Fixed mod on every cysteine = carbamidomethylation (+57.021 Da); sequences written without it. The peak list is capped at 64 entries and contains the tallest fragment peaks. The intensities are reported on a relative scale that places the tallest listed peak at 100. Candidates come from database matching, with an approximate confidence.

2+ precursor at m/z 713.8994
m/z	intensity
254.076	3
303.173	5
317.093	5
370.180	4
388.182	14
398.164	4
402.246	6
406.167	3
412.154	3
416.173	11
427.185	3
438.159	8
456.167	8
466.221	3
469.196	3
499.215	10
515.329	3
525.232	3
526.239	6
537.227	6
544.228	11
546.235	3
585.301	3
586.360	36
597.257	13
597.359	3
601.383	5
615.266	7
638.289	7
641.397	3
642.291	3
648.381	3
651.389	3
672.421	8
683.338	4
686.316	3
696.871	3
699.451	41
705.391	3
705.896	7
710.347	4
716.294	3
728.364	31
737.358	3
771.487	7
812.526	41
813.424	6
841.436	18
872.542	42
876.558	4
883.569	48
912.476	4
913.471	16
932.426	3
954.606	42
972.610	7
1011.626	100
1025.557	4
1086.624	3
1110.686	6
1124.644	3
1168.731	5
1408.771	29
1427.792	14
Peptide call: DGSGVGAALIALVAGR
Reliability: 0.99
Modifications: none | Chemical formula: C61H107N19O20 | Theoretical neutral mass: 1425.7940 Da | Mass error: -6.8 ppm | Bond coverage: 10 of 15 | Organism: Periconia digitata
Annotated peaks: y3 303.173, a5 388.182, b5-H2O 398.164, y4 402.246, b5 416.173, y5 515.329, b7 544.228, y6 586.360, b8-H2O 597.257, b8 615.266, y7 699.451, p-NH3++ 705.391, b9-H2O 710.347, b9 728.364, y8 812.526, b10 841.436, y9 883.569, b11 912.476, y10 954.606, y11 1011.626, b12 1025.557, y12 1110.686, b13 1124.644

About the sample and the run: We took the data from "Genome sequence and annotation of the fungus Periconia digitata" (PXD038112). Organism of origin: Periconia digitata. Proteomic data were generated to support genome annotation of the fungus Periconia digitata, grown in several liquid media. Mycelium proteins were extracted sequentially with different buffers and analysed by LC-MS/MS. The digestion used trypsin. MS instrument: timsTOF Pro.